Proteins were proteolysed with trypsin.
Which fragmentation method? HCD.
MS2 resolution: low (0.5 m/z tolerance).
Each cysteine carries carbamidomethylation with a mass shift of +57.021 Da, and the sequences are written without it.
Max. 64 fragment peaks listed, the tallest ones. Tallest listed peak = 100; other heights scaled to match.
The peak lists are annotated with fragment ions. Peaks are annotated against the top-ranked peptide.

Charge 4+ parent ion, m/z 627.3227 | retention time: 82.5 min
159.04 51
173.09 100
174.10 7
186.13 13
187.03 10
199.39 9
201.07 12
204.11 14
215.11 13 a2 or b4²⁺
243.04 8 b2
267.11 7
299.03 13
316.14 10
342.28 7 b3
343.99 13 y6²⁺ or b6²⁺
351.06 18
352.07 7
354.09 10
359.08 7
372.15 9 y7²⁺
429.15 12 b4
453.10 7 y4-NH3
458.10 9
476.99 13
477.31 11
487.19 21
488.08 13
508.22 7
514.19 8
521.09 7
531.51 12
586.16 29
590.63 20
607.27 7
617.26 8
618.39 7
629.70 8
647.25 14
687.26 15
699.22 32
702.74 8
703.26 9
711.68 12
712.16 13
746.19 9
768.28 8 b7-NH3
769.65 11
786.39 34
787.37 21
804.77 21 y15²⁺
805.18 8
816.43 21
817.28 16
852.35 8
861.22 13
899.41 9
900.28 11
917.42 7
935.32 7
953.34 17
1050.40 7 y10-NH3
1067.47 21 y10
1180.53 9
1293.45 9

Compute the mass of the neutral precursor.
M = (m/z − 1.00728) × 4 = 2505.262 Da.

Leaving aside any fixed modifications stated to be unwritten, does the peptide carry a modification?
The answer is no.

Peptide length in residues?
23 amino acid residues.

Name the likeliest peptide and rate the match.
ELVSEQVLEPVSERAPGSEPEPK (prob. 95%)

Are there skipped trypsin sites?
The peptide has 1, after R14.

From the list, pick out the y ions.
y7, y10 and y15.

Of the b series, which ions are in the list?
b2, b3 and b4.